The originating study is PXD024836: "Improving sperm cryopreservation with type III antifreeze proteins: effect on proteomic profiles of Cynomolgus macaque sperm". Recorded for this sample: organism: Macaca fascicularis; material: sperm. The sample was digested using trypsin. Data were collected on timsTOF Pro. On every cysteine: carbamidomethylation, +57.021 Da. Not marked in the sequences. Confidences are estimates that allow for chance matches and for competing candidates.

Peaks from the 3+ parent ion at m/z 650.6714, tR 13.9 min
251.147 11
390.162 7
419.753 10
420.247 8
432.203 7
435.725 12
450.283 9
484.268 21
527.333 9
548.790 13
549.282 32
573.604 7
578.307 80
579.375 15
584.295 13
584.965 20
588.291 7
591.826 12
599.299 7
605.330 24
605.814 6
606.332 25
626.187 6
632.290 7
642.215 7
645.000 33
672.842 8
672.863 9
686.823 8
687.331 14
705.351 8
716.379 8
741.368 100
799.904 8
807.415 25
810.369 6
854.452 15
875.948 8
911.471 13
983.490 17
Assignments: internal HL (251.15) | internal PYE (390.16) | b7++ (419.75) | b4+ (450.28) | b8++ (484.27) | b9++ (548.79) | y6+ (578.31) | b10++ (605.33) | internal PYEEI (632.29) | precursor-NH3+++ (645.00) | y12++ (686.82) | y7+ (741.37) | b14-NH3++ (799.90) | y14++ (807.42) | y8+ (854.45) | y15++ (875.95) | y16++ (911.47) | y9+ (983.49)
Candidates, best first: {"KAHLKPYEEIYGVSSTK": "high"}
Chemical formula: C89H140N22O27 | Monoisotopic mass: 1949.0258 Da | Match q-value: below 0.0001 | Precursor neutral mass: 1948.992 Da | Order not fixed by the main ion series: P6-Y7, G12-K17